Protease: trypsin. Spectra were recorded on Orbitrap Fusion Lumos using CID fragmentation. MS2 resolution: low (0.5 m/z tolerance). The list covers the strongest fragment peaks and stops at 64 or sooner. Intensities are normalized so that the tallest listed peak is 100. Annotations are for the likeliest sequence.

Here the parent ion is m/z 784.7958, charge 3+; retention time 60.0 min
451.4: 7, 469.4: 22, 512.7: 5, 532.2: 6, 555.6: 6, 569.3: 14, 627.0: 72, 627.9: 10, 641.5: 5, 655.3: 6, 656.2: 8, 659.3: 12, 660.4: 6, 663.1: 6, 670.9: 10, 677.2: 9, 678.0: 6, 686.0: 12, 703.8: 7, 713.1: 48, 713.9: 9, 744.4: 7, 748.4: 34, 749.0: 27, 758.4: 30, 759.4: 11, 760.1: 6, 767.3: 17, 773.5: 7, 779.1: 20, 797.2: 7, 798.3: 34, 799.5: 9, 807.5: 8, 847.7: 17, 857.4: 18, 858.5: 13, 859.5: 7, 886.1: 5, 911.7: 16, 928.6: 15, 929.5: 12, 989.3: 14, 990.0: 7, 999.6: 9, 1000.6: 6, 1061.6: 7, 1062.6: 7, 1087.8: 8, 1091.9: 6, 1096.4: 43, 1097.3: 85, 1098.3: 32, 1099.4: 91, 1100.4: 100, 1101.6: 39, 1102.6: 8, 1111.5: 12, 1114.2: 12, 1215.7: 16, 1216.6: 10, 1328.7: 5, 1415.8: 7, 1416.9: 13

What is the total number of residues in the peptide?
17 residues in total.

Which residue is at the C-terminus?
It is arginine (R).

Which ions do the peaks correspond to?
659.3 y6
758.4 y7
857.4 y8
928.6 y9
999.6 y10
1100.4 y11
1215.7 y12
1328.7 y13
1415.8 y14
989.3 y16(2+)
469.4 b3(2+)
569.3 b5(2+)
627.0 b6(2+)
713.1 b8(2+)
748.4 b9(2+)
798.3 b10(2+)
847.7 b11(2+)
911.7 b12(2+)
779.1 precursor-H2O(3+)
660.4 y6 iso1
759.4 y7 iso1
1000.6 y10 iso1
1216.6 y12 iso1

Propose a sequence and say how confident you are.
(tmtpro)-AK(tmtpro)ESLDTAAVVQVGISR
Confidence in the match: 99%

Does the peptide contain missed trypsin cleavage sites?
Missed cleavage count: 1; located after K2.